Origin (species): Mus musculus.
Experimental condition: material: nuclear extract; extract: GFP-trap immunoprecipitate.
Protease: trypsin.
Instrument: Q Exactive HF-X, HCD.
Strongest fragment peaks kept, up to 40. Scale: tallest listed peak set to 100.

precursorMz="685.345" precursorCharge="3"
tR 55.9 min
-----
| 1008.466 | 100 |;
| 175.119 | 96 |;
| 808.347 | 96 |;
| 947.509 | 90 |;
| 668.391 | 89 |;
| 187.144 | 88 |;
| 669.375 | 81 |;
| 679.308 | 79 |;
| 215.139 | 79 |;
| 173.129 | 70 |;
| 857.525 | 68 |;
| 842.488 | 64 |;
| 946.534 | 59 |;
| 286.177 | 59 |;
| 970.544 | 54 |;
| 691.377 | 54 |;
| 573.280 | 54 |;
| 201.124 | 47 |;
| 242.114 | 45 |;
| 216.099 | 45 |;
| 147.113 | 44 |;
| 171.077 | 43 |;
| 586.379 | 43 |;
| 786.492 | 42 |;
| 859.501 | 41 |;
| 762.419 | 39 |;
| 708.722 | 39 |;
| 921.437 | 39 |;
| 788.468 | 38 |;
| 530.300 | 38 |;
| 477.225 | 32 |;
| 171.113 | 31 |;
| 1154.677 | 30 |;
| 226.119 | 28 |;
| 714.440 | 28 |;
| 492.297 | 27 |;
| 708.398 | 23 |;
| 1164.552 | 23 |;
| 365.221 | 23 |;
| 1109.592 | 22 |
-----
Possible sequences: {"KLSASGFAQGVSIEAMNESK": 0.99}
Mods: none
Elemental formula: C87H144N24O31S
Bonds covered: 10 of 19
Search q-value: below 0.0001
Source protein: INO80 complex subunit C (Ino80c, Q8BHA0)
Location: 43-62
Species: Mus musculus
Measured neutral mass: 2053.013 Da
Order taken from the database: K1-F7, A15-M16, N17-S19
Annotation:
-----
| 1008.466 | 100 | [y(9)+];
| 175.119 | 96 | [n/a];
| 808.347 | 96 | [y(7)+];
| 947.509 | 90 | [b(10)+];
| 668.391 | 89 | [n/a];
| 187.144 | 88 | [n/a];
| 669.375 | 81 | [n/a];
| 679.308 | 79 | [y(6)+];
| 215.139 | 79 | [n/a];
| 173.129 | 70 | [n/a];
| 857.525 | 68 | [n/a];
| 842.488 | 64 | [n/a];
| 946.534 | 59 | [n/a];
| 286.177 | 59 | [n/a];
| 970.544 | 54 | [n/a];
| 691.377 | 54 | [b(7)+];
| 573.280 | 54 | [n/a];
| 201.124 | 47 | [n/a];
| 242.114 | 45 | [n/a];
| 216.099 | 45 | [int(ASG)];
| 147.113 | 44 | [y(1)+];
| 171.077 | 43 | [n/a];
| 586.379 | 43 | [n/a];
| 786.492 | 42 | [n/a];
| 859.501 | 41 | [n/a];
| 762.419 | 39 | [b(8)+];
| 708.722 | 39 | [n/a];
| 921.437 | 39 | [y(8)+];
| 788.468 | 38 | [n/a];
| 530.300 | 38 | [n/a];
| 477.225 | 32 | [y(4)+];
| 171.113 | 31 | [n/a];
| 1154.677 | 30 | [n/a];
| 226.119 | 28 | [n/a];
| 714.440 | 28 | [n/a];
| 492.297 | 27 | [n/a];
| 708.398 | 23 | [n/a];
| 1164.552 | 23 | [y(11)+];
| 365.221 | 23 | [n/a];
| 1109.592 | 22 | [n/a]
-----